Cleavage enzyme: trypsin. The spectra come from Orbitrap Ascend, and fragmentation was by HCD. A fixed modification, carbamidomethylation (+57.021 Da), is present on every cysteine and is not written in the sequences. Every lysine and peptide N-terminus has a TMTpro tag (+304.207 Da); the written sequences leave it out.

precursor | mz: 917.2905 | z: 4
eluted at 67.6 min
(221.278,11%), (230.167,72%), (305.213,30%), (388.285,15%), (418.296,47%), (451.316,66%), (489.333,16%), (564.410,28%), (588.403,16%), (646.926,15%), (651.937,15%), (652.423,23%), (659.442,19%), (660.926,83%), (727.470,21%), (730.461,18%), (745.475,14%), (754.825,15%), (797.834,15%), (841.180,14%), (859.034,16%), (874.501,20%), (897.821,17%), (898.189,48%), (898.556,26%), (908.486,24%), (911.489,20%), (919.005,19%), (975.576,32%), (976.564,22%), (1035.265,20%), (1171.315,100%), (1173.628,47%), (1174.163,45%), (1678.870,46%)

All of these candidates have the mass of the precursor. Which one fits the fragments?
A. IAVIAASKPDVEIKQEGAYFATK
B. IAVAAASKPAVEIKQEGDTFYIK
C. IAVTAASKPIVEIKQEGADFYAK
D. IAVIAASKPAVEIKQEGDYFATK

The answer is IAVAAASKPAVEIKQEGDTFYIK, option B. Matched b and y ion counts: 4 for A, 12 for B, 4 for C and 4 for D.

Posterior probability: 99%
Labelled peaks:
y1 451.316
y2 564.410
y3 727.470
y5 975.576
y10++ 919.005
b1 418.296
b2 489.333
b3 588.403
b4 659.442
b8++ 660.926
b12++ 859.034
b14+++ 754.825
b8-NH3++ 652.423
intact tag 305.213